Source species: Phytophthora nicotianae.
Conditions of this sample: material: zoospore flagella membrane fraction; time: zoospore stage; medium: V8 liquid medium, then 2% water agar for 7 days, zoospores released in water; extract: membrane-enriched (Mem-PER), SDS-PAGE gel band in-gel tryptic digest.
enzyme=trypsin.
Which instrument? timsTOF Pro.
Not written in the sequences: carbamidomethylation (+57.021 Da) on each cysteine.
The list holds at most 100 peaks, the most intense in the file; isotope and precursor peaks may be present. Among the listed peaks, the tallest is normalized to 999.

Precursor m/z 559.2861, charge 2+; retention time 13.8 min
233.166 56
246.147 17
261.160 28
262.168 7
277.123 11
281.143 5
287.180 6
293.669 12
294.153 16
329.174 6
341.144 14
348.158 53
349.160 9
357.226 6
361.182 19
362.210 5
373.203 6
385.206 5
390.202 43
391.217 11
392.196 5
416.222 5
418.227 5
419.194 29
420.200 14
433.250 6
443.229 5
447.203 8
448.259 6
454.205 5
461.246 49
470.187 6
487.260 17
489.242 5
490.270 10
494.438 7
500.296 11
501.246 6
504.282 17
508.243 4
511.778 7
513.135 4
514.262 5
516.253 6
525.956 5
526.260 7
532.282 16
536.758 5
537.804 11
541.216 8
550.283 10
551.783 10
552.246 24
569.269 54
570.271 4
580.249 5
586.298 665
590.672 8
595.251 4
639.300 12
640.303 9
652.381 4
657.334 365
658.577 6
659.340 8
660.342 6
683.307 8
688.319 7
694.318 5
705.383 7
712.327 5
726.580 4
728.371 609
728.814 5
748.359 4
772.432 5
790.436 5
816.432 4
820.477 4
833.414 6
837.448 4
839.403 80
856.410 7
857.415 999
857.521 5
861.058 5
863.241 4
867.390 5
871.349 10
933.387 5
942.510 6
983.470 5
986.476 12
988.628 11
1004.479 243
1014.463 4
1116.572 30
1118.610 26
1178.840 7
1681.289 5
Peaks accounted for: 361.182 y3+ +DAR | 489.242 y4+ +Q | 586.298 y5+ +P | 657.334 y6+ +A | 329.174 y6++ | 728.371 y7+ +A | 857.415 y8+ +E | 1004.479 y9+ +F | 261.160 b2+ +IF | 390.202 b3+ +E | 461.246 b4+ +A | 532.282 b5+ +A | 569.269 y5-NH3+ | 839.403 y8-H2O+ | 986.476 y9-H2O+ | 443.229 b4-H2O+ | 514.262 b5-H2O+ | 233.166 a2+ | 362.210 a3+ | 504.282 a5+ | 550.283 precursor-H2O++ | 341.144 int(PQD) | 348.158 int(FEA) | 419.194 int(FEAA) | 349.160 int(FEA) isotope | 420.200 int(FEAA) isotope | 570.271 y5-NH3+ isotope
Plausible peptides:
1. IFEAAPQDAR [confident]
Chemical formula: C49H76N14O16 | Share of listed intensity explained: 86% | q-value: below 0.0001 | From protein: Serine/threonine-protein phosphatase (AM587_10015871, W2H2P7) | Protein's organism: Phytophthora nicotianae | Measured neutral mass: 1116.558 Da | Order not shown by the fragments: D8-R10